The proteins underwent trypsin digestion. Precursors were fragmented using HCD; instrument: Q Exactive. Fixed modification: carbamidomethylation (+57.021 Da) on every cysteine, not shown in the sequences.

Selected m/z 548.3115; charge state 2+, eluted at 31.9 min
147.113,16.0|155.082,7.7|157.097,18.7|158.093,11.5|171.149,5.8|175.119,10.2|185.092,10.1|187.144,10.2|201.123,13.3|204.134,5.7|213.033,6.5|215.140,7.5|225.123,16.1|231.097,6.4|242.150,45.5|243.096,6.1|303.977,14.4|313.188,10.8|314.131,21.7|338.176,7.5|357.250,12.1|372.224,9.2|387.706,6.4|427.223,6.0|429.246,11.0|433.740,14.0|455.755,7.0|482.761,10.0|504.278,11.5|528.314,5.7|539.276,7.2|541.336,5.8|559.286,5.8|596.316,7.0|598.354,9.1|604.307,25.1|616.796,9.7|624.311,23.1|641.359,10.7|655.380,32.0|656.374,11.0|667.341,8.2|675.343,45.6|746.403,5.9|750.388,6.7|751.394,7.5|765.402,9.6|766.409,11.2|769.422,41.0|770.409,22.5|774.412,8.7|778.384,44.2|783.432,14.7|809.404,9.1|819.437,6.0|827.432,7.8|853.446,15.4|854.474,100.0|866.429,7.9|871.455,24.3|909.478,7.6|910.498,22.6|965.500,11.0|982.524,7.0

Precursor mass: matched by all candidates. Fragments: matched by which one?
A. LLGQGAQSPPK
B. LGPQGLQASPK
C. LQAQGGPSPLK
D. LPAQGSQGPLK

C. b and y ion matches: 2 for A, 2 for B, 10 for C and 3 for D.

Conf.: 0.99
Assigned peaks:
  147.11 y1+
  357.25 y3+
  541.34 y5+
  598.35 y6+
  655.38 y7+
  783.43 y8+
  854.47 y9+
  982.52 y10+
  242.15 b2+
  313.19 b3+
  766.41 y8-NH3+
  965.50 y10-NH3+
  482.76 y10-H2O++
  225.12 b2-NH3+
Another precursor seems to contribute: IRELEETVAGERDK (3+), giving y5+ 604.31, b5+ 641.36, y6+ 675.34, b6+ 770.41, y7+ 774.41, b7+ 871.46